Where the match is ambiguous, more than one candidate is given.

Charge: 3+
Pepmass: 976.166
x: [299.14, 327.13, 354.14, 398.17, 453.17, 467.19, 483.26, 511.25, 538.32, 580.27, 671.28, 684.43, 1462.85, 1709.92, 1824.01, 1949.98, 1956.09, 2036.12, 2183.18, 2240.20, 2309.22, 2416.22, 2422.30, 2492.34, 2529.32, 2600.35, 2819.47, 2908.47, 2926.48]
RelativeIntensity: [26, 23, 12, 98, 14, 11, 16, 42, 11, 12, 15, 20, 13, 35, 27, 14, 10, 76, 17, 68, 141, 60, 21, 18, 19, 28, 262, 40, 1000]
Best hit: unassigned
Observed mass: 2925.476 Da

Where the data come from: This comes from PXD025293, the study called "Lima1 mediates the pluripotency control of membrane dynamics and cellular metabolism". The sample is from Mus musculus. Experimental condition: treatment: proximity-dependent biotinylation of Lima1 interactors; extract: anti-biotin antibody enrichment of biotinylated peptides. Proteins were subjected to digestion with trypsin. The mass spectrometer used for acquisition was timsTOF Pro. Note that fragments of known charge are reported as if singly charged.